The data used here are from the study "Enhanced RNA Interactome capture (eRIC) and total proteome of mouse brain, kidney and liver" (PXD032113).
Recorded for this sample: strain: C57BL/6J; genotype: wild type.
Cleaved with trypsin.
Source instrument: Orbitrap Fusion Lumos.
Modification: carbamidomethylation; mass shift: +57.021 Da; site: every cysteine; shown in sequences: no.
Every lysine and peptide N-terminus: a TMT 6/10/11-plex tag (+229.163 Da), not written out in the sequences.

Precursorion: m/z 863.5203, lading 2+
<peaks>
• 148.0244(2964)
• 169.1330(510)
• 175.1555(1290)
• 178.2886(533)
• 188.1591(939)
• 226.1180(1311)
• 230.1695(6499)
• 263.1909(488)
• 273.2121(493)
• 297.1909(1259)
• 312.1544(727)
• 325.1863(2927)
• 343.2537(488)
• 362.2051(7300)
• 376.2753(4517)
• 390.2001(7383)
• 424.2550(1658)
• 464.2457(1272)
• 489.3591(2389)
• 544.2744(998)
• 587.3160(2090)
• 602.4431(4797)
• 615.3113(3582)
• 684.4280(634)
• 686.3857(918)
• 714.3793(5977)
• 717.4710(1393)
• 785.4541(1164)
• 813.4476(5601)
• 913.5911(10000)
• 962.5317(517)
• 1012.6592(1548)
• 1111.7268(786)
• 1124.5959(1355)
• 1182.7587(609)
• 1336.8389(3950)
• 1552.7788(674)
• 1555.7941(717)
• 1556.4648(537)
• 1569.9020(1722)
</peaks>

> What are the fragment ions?
376.2753	y1+ +K
489.3591	y2+ +L
602.4431	y3+ +L
717.4710	y4+ +D
913.5911	y6+ +PV
1012.6592	y7+ +V
1111.7268	y8+ +V
1182.7587	y9+ +A
1336.8389	y11+ +PG
390.2001	b1+ +C
544.2744	b3+ +PG
615.3113	b4+ +A
714.3793	b5+ +V
813.4476	b6+ +V
1124.5959	b9+ +PVD
362.2051	a1+
587.3160	a4+
686.3857	a5+
785.4541	a6+
226.1180	int(PGA)
312.1544	int(PVD)
325.1863	int(PGAV)
424.2550	int(PGAVV)
230.1695	intact tag

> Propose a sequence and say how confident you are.
CPGAVVPVDLLK [0.99]

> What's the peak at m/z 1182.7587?
Identity of m/z 1182.7587: y9+ - the last 9 residues (AVVPVDLLK), charge 1+.

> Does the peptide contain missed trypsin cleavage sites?
Zero.

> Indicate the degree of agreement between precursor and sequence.
The deviation from the calculated m/z of 863.5205 is -0.2 ppm.